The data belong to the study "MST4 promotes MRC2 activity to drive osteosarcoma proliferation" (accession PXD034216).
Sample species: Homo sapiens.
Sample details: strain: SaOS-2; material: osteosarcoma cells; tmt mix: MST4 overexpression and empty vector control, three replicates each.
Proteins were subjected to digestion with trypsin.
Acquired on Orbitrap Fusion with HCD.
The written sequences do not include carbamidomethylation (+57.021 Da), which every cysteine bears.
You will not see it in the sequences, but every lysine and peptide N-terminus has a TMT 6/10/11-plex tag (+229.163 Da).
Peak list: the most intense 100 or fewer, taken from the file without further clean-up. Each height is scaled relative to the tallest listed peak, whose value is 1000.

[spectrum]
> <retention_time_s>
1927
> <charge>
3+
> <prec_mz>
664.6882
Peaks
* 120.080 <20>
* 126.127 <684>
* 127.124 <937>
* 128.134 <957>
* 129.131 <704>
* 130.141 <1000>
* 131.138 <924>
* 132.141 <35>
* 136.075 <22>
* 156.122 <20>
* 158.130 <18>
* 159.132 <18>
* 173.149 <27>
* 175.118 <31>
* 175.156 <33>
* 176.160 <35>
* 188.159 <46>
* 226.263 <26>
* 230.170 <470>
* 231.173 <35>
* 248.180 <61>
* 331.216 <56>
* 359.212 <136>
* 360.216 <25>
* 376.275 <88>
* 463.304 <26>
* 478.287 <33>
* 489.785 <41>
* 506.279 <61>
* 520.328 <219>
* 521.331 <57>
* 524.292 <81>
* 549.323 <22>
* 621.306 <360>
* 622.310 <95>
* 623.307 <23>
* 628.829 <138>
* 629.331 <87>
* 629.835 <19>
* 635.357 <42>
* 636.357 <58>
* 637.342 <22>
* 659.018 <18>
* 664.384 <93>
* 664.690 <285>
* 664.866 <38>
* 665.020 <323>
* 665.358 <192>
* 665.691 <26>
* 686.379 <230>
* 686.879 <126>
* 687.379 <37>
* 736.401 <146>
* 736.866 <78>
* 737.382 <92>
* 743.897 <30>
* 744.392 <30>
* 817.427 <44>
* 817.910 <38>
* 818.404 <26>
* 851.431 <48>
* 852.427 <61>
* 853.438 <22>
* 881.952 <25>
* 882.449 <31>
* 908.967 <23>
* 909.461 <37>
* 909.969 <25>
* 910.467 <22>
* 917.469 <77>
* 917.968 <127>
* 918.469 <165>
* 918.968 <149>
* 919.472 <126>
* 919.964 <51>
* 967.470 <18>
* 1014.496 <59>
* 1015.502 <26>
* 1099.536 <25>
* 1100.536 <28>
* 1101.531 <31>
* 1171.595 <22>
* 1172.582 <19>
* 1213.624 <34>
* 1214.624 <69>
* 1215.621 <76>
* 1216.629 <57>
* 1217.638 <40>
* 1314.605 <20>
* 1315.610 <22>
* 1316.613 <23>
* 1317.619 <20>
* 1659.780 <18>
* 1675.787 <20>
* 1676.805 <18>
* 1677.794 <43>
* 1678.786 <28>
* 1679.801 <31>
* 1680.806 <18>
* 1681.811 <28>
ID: EFN[+0.9840]KYDTDGSK
How sure: 99%
Mods: deamidation on N3; Formula: C80[13C]12H141N16[15N]3O29; Monoisotopic mass: 1991.0456 Da; Bonds covered: 10 of 10; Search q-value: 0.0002; From protein: Actin-related protein 3 (ACTR3, P61158); Protein positions: 241-251; Precursor neutral mass: 1991.043 Da
Explained peaks: 130.141 is reporter ion, 128.134 is reporter ion, 127.124 is reporter ion, 131.138 is reporter ion, 129.131 is reporter ion, 126.127 is reporter ion, 230.170 is whole tag, 621.306 is b3, 665.020 is precursor+++ isotope, 664.690 is precursor+++, 686.379 is y8++, 520.328 is y3, 665.358 is precursor+++ 2nd isotope, 736.401 is y5, 628.829 is b6++, 359.212 is b1, 686.879 is y8++ isotope, 622.310 is b3 isotope, 376.275 is y1, 629.331 is b6++ isotope, 736.866 is b8++, 506.279 is b2, 1014.496 is y7, 636.357 is N[+0.9840]KY internal, 521.331 is KY internal, 331.216 is a1, 851.431 is y6, 817.427 is y10++, 635.357 is y4, 489.785 is b4++, 687.379 is y8++ 2nd isotope, 231.173 is whole tag isotope, 132.141 is reporter ion isotope, 478.287 is a2, 744.392 is y9++ isotope, 743.897 is y9++, 665.691 is precursor+++ 3rd isotope, 1015.502 is y7 isotope, 463.304 is y2, 360.216 is b1 isotope, 623.307 is b3 2nd isotope, 136.075 is imm(Y), 120.080 is imm(F), 629.835 is b6++ 2nd isotope, 659.018 is precursor-NH3+++